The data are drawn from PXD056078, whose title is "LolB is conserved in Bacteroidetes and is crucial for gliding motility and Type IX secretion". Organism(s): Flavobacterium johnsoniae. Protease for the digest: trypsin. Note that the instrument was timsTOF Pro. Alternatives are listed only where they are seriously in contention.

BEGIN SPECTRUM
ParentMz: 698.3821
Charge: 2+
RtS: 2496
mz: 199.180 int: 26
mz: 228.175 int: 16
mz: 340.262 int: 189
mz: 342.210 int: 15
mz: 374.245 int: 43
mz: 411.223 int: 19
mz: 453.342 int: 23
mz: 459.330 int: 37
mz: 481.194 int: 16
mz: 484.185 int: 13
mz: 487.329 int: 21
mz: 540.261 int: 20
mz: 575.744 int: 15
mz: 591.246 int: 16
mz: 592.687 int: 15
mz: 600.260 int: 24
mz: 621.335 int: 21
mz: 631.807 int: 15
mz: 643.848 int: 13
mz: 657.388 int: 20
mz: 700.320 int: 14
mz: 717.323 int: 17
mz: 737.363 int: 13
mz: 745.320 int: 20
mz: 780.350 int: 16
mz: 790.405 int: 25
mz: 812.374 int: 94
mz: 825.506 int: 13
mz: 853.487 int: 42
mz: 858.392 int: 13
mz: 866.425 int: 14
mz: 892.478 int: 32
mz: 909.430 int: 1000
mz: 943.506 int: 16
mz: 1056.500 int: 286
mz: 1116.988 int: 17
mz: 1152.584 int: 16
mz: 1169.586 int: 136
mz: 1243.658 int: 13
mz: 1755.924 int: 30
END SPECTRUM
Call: LILFPGSGAETYK
Confidence in the match: 0.99
Alternatives: none in contention
Theoretical neutral mass: 1394.7446 Da
Error: +3.6 ppm
Explained intensity: 78%
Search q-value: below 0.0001
From protein: DUF5703 domain-containing protein (Fjoh_4099, A5FCG1)
Neutral mass: 1394.750 Da
Matched peaks:
  199.18 a2
  340.26 b3
  374.25 int ILF
  411.22 y3
  459.33 a4
  487.33 b4
  540.26 y4
  812.37 y8
  909.43 y9
  1056.50 y10
  1169.59 y11